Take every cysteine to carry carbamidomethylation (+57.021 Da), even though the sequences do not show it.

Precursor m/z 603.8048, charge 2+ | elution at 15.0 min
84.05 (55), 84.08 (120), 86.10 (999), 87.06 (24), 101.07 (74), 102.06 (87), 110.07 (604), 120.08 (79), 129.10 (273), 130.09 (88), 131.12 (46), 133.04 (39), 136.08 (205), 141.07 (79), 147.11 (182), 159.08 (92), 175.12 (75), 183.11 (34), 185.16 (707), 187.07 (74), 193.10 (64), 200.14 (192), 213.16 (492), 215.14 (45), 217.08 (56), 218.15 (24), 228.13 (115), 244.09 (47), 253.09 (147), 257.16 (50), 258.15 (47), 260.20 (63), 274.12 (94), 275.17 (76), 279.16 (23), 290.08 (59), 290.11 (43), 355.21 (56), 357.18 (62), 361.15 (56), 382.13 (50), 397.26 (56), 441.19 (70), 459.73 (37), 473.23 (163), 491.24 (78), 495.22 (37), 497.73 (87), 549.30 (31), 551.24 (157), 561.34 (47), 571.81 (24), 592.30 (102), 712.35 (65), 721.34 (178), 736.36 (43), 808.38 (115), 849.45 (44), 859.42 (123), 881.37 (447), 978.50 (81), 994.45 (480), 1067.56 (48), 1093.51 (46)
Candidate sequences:
  LVICETSEQK [firm, 99%]
Monoisotopic mass: 1205.5962 Da; Error: -0.9 ppm; Share of listed intensity explained: 60%; Bonds covered: 8 of 9; Organism: Homo sapiens; Order not fixed by the main ion series: S7-E8
Ion assignments: 86.10 [immonium L/I]; 185.16 [a2]; 213.16 [b2]; 994.45 [y8]; 881.37 [y7]; 129.10 [y1-H2O]; 147.11 [y1]; 721.34 [y6]; 84.08 [immonium K-NH3]; 592.30 [y5]; 274.12 [IC internal]; 130.09 [y1-NH3]; 102.06 [immonium E]; 497.73 [y8 2+]; 491.24 [y4]; 275.17 [y2]; 101.07 [immonium Q]; 441.19 [y7 2+]; 290.08 [CE internal]; 217.08 [SE internal]; 84.05 [immonium E-H2O]; 257.16 [y2-H2O]; 258.15 [y2-NH3]; 1093.51 [y9]; 133.04 [immonium C(cam)]

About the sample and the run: Sample origin: Homo sapiens. The sample: run type: fraction series; strain: Hep3B; material: cells; health: hepatocellular carcinoma; method: Q Exactive, data-dependent LC-MS/MS; fraction: fraction 22. Fragmentation used: HCD.